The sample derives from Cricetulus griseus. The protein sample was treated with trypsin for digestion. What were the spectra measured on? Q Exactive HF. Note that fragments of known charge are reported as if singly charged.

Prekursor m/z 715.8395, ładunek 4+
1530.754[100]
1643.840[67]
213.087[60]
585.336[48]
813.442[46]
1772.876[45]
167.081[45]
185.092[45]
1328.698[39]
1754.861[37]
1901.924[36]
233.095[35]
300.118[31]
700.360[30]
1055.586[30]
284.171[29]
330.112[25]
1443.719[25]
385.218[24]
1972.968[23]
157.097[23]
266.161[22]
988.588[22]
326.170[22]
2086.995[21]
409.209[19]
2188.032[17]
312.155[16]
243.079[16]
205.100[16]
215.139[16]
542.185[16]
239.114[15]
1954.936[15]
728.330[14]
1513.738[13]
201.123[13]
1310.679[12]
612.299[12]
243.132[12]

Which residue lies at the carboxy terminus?
Residue: lysine (K).

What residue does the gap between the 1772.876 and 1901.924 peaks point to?
For a gap of 129.048, the match is glutamate (E), with residue mass 129.043.

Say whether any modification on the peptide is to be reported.
Yes. The peptide carries the following: carbamidomethylation on C15.

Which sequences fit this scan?
EMSPDLTNAEELSDC(+57.02)LNKLDSLTHK 0.99

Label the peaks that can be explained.
internal-SP-CO 157.10; internal-SP-H2O 167.08; internal-SP 185.09; internal-LS 201.12; internal-PD 213.09; internal-LT 215.14; a2 233.10; internal-TH 239.11; b2-H2O 243.08; internal-EL 243.13; y2-H2O 266.16; y2 284.17; internal-SPD 300.12; internal-PDL 326.17; b3-H2O 330.11; y3 385.22; b5-H2O 542.19; y5 585.34; internal-PDLTNA 612.30; y6 700.36; y7 813.44; y9 1055.59; y11-H2O 1310.68; y11 1328.70; y12 1443.72; y13-NH3 1513.74; y13 1530.75; y14 1643.84; y15-H2O 1754.86; y15 1772.88; y16 1901.92; y17-H2O 1954.94; y17 1972.97; y18 2087.00; y19 2188.03

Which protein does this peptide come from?
Chloride channel CLIC-like protein 1 (Clcc1, A0A9J7FA35), residues 85 to 109; it is shared, with other genes numbering 1.